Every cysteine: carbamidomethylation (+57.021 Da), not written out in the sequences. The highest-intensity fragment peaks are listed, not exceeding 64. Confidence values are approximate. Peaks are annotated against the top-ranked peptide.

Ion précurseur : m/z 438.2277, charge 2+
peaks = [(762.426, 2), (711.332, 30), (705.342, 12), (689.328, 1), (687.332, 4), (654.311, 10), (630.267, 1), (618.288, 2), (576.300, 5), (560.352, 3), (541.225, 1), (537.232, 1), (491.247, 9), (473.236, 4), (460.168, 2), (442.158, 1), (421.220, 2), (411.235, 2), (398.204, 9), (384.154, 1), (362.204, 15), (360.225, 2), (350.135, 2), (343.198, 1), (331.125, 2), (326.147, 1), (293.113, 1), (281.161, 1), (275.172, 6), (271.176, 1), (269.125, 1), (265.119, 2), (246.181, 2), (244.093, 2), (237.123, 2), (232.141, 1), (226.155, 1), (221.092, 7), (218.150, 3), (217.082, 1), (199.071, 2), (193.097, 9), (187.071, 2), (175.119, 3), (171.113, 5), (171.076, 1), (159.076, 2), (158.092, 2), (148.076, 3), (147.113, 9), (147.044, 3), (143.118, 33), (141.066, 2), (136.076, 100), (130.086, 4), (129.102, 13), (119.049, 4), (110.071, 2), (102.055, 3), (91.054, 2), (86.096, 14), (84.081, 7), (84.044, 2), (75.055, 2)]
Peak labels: y1+ +K 147.113; y2+ +Q 275.172; y3+ +S 362.204; y5+ +VN[Deamidated] 576.300; y6+ +E 705.342; b1+ +[Acetyl]-K 171.113; y1-H2O+ 129.102; y1-NH3+ 130.086; y6-H2O+ 687.332; b6-H2O+ 711.332; a1+ 143.118; N[Deamidated]SQ internal 331.125; imm. E-H2O 84.044; imm. K-NH3 84.081; imm. E 102.055
Ranked matches: {"[Acetyl]-KEVN[Deamidated]SQK": 0.99}
Formula: C36H62N10O15 | Precursor error: +1.4 ppm | Explained intensity: 38% | Bond coverage: 5 of 6 | Observed mass: 874.441 Da

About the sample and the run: The sample derives from Borreliella burgdorferi. Sample conditions: run type: fraction series; strain: B31-5A4; extract: total proteome, high pH reversed-phase fractionation; fraction: fraction 5.